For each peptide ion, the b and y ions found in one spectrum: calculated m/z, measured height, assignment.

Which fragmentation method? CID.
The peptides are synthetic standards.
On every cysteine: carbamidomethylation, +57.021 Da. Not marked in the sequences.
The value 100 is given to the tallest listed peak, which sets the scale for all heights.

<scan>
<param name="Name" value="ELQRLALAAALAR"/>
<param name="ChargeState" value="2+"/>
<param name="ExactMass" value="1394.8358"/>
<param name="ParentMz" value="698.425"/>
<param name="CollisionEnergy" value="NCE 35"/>
<mz_array>633.9039 756.4727 869.5567 572.3515 1221.7313 685.4355 1037.6102 640.3777 966.5731 1150.6942 501.3144 527.2936 483.7902 577.3618 895.5359 448.2716 824.4988 430.2773 611.3693 519.3087 711.4148 513.3326 359.2401 371.1925 575.8508 246.1561 412.7531 1025.6578</mz_array>
<intensity_array>100 38 30 22 22 19 18 15 11 11 10 9 8 8 8 6 6 5 5 4 4 3 2 2 2 1 1 1</intensity_array>
<annotation>"y12^2+" "y8" "y9" "y6" "b12" "y7" "b10" "b5" "b9" "b11" "y5" "b4" "b9^2+" "y11^2+" "b8" "b8^2+" "b7" "y4" "b12^2+" "b10^2+" "b6" "y10^2+" "y3" "b3" "b11^2+" "y2" "b7^2+" "y10"</annotation>
</scan>

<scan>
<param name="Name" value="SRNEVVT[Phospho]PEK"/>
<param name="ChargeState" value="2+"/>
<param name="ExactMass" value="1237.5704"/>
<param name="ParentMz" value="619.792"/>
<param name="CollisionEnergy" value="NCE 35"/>
<mz_array>373.2082 685.3628 1092.4722 586.2944 487.2259 554.2222 498.2259 995.4445 376.6831 244.1404 752.3590 576.2764 358.1833 433.6920 653.2906 866.3768 546.7397 276.1554 441.2044 881.4016 327.1489 293.6508 343.1850 963.4296</mz_array>
<intensity_array>100 84 50 47 36 31 23 22 17 16 16 12 11 11 11 10 9 6 6 3 2 1 1 1</intensity_array>
<annotation>"y3" "b6" "b9" "b5" "b4" "y4" "y8^2+" "y8" "y6^2+" "b2" "y6" "y9^2+" "b3" "b7^2+" "y5" "b7" "b9^2+" "y2" "y7^2+" "y7" "y5^2+" "b5^2+" "b6^2+" "b8"</annotation>
</scan>

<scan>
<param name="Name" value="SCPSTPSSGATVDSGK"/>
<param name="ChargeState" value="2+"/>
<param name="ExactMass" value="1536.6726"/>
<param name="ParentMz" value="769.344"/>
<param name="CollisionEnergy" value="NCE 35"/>
<mz_array>645.8123 1005.4847 1290.6172 248.0699 533.2025 734.3679 1106.5323 406.1932 1132.4939 606.3093 677.3464 717.2872 725.8276 821.4000 1247.5209 291.1663 345.1227 553.7698 1193.5645</mz_array>
<intensity_array>100 40 21 5 5 4 4 3 3 2 2 2 2 2 2 1 1 1 1</intensity_array>
<annotation>"y14^2+" "y11" "y14" "b2" "b5" "y8" "y12" "y4" "b12" "y6" "y7" "b7" "y15^2+" "y9" "b13" "y3" "b3" "y12^2+" "y13"</annotation>
</scan>

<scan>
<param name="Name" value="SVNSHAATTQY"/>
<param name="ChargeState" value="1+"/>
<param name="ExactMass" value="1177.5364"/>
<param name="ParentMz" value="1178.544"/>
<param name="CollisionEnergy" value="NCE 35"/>
<mz_array>997.4697 596.2787 667.3158 768.3635 869.4112 525.2416 992.4432 791.3682 878.4003 654.3093 512.2351</mz_array>
<intensity_array>100 74 71 51 26 21 20 16 14 3 1</intensity_array>
<annotation>"b10" "b6" "b7" "b8" "b9" "b5" "y9" "y7" "y8" "y6" "y4"</annotation>
</scan>

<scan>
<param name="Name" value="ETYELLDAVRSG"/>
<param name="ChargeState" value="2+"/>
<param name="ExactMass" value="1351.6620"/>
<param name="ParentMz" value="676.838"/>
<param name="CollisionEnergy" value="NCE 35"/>
<mz_array>595.8062 1034.5040 302.6561 319.1725 604.3049 717.3890 639.3223 418.2408 489.2780 749.3716 830.4730 636.2875 1190.6052 935.4357 864.3986 561.7931 959.5156 523.2035 1122.5790 415.7402 612.3170 394.1609 231.0975 359.1981</mz_array>
<intensity_array>100 63 59 58 57 42 37 22 22 20 16 15 14 13 12 10 7 6 6 4 4 2 1 1</intensity_array>
<annotation>"b10^2+" "b9" "y6^2+" "y3" "y6" "y7" "b11^2+" "y4" "y5" "b6" "y8" "b5" "b10" "b8" "b7" "y10^2+" "y9" "b4" "y10" "y8^2+" "y11^2+" "b3" "b2" "y7^2+"</annotation>
</scan>

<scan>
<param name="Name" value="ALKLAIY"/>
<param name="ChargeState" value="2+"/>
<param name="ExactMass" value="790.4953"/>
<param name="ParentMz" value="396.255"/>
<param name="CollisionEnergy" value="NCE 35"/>
<mz_array>610.4286 182.0812 607.3813 185.1284 497.3446 295.1652 426.3075 305.7180 360.7364 366.2024 479.2864 313.2234 720.4655</mz_array>
<intensity_array>100 62 49 16 13 9 4 3 3 3 3 2 2</intensity_array>
<annotation>"b6" "y1" "y5" "b2" "b5" "y2" "b4" "b6^2+" "y6^2+" "y3" "y4" "b3" "y6"</annotation>
</scan>

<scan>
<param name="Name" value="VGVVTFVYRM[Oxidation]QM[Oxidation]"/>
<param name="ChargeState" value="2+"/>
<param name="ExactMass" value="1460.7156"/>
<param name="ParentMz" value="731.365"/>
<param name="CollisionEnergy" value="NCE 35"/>
<mz_array>760.3116 597.2484 859.3801 603.3501 1006.4485 1107.4962 702.4185 1021.5829 648.8421 865.4818 441.1472 1168.6183 1296.6769 256.1656 456.2816 355.2340 653.3201 584.8128 1206.5646 294.1118 503.7279 554.2517 681.8309 430.1937 511.2951</mz_array>
<intensity_array>100 73 64 59 52 51 39 35 31 27 20 20 17 10 10 9 7 6 6 4 4 4 4 2 2</intensity_array>
<annotation>"y5" "y4" "y6" "b6" "y7" "y8" "b7" "b9" "b11^2+" "b8" "y3" "b10" "b11" "b3" "b5" "b4" "y10^2+" "b10^2+" "y9" "y2" "y7^2+" "y8^2+" "y11^2+" "y6^2+" "b9^2+"</annotation>
</scan>

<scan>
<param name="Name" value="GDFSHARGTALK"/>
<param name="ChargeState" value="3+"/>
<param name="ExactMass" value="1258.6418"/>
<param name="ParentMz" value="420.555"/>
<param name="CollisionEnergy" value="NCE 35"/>
<mz_array>544.2150 414.6910 470.7698 557.2755 500.7334 427.2538 358.7243 173.0557 147.1128 323.2057 320.1241 489.3031 386.1803 407.1561 601.8174 615.2521 465.2148 1000.4595</mz_array>
<intensity_array>100 95 93 53 21 18 15 11 6 5 4 4 2 2 2 2 1 1</intensity_array>
<annotation>"b5" "b8^2+" "y9^2+" "b11^2+" "b10^2+" "y8^2+" "y7^2+" "b2" "y1" "y6^2+" "b3" "y5" "b7^2+" "b4" "y11^2+" "b6" "b9^2+" "b10"</annotation>
</scan>

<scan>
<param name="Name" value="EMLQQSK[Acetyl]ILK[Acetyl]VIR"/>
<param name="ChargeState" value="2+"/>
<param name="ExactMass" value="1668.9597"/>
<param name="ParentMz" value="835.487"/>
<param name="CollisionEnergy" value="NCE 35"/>
<mz_array>557.3770 670.4610 387.2714 1040.6826 705.4456 770.9658 783.5451 1283.7028 648.9036 1168.7412 1113.5973 288.2030 1382.7712 1000.5132 1495.8552 953.6506 887.4291 1296.7998 630.2916 502.2330 584.8743 717.3236 261.0904 374.1744 691.8892 748.4313 1409.8839 1540.9243 477.3289 520.8450</mz_array>
<intensity_array>100 86 69 58 49 49 47 43 40 40 35 28 28 24 24 21 11 10 8 5 5 5 3 3 2 2 2 2 1 1</intensity_array>
<annotation>"y4" "y5" "y3" "y8" "y11^2+" "y12^2+" "y6" "b10" "y10^2+" "y9" "b9" "y2" "b11" "b8" "b12" "y7" "b7" "y10" "b5" "b4" "y9^2+" "b6" "b2" "b3" "b11^2+" "b12^2+" "y11" "y12" "y7^2+" "y8^2+"</annotation>
</scan>

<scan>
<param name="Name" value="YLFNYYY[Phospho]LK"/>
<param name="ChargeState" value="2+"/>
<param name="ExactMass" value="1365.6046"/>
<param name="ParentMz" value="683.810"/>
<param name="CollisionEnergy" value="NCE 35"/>
<mz_array>1090.4645 666.2899 943.3961 829.3532 545.7359 277.1547 503.2265 424.2231 538.2660 701.3293 602.2780 864.3926 1107.4224 1203.5486 1220.5063 260.1969</mz_array>
<intensity_array>100 49 42 31 26 25 18 8 8 8 7 4 4 4 4 3</intensity_array>
<annotation>"y7" "y4" "y6" "y5" "y7^2+" "b2" "y3" "b3" "b4" "b5" "y8^2+" "b6" "b7" "y8" "b8" "y2"</annotation>
</scan>

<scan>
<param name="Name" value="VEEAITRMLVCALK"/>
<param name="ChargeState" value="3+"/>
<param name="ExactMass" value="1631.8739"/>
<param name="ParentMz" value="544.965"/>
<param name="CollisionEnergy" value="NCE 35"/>
<mz_array>703.4171 767.4100 229.1183 638.3674 602.8489 590.3331 400.2191 522.2813 834.4576 358.1609 429.1980 465.7393 491.2646 495.7830</mz_array>
<intensity_array>100 21 9 8 5 4 3 3 3 2 2 2 2 2</intensity_array>
<annotation>"y6" "y13^2+" "b2" "y11^2+" "y10^2+" "y5" "b7^2+" "b9^2+" "y7" "b3" "b4" "b8^2+" "y4" "y8^2+"</annotation>
</scan>

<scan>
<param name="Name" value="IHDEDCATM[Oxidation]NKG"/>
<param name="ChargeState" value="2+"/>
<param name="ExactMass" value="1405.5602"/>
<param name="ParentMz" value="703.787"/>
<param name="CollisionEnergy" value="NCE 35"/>
<mz_array>647.2454 1156.4246 666.2714 610.2467 251.1503 566.2603 797.3281 770.2774 841.3145 366.1772 637.2974 602.2239 1041.3976 1089.3976 942.3622 578.7159 912.3550 465.2126 318.1772 495.2198 1203.4406 545.2025 521.2025</mz_array>
<intensity_array>100 99 48 36 32 27 26 18 18 16 16 14 13 13 12 10 10 8 6 6 6 5 3</intensity_array>
<annotation>"y11^2+" "y10" "b11^2+" "b5" "b2" "y5" "y7" "b6" "b7" "b3" "y6" "b10^2+" "y9" "b9" "b8" "y10^2+" "y8" "y4" "y3" "b4" "b10" "b9^2+" "y9^2+"</annotation>
</scan>

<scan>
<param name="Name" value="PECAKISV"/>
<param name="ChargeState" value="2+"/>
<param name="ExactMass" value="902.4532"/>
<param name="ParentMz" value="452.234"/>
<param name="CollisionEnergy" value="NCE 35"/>
<mz_array>677.3651 227.1026 393.6944 699.3494 205.1183 586.2654 387.1333 517.3344 806.4077 350.1783 786.3815 403.7075 458.1704 318.2024 446.2973 339.1862 293.6363</mz_array>
<intensity_array>100 43 42 35 31 26 23 23 22 17 17 12 11 6 4 3 1</intensity_array>
<annotation>"y6" "b2" "b7^2+" "b6" "y2" "b5" "b3" "y5" "y7" "b6^2+" "b7" "y7^2+" "b4" "y3" "y4" "y6^2+" "b5^2+"</annotation>
</scan>

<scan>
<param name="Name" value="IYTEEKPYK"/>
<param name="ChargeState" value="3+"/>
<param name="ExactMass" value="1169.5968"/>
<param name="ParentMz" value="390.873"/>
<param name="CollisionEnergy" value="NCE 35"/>
<mz_array>447.7320 529.2637 277.1547 332.6869 378.2024 407.2289 664.3665 382.6949 507.2449 512.7529 535.3239 793.4091</mz_array>
<intensity_array>100 95 14 14 5 5 4 2 2 2 2 2</intensity_array>
<annotation>"y7^2+" "y8^2+" "b2" "y5^2+" "b3" "y3" "y5" "b6^2+" "b4" "b8^2+" "y4" "y6"</annotation>
</scan>